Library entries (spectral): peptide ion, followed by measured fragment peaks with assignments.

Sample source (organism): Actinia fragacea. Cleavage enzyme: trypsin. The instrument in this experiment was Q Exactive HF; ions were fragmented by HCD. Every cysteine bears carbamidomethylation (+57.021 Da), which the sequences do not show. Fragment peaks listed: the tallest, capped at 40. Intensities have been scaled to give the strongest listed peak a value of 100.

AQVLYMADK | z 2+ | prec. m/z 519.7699
110.072 (9)
120.081 (10)
129.103 (29) = y1-H2O
130.087 (9) = y1-NH3
133.043 (13)
136.076 (22) = imm(Y)
147.113 (23) = y1
166.050 (12)
172.108 (7) = a2
173.129 (7)
183.077 (41) = b2-NH3
183.113 (7)
185.165 (9) = internal VL-CO
197.129 (7)
200.103 (100) = b2
201.124 (14)
211.145 (7)
213.160 (12) = internal VL
254.150 (13)
262.140 (17) = y2
267.116 (7) = internal YM-CO
277.155 (10) = internal LY
295.111 (7) = internal YM
299.062 (10)
299.172 (15) = b3
307.144 (41)
325.224 (11)
333.177 (26) = y3
353.219 (6)
373.190 (8)
376.223 (14) = internal VLY
420.228 (7)
464.218 (30) = y4
475.245 (6) = y8-H2O 2+
481.176 (7) = internal YMAD
627.281 (35) = y5
641.373 (10)
740.364 (39) = y6
839.433 (47) = y7
950.465 (10) = y8-NH3
How sure: 99%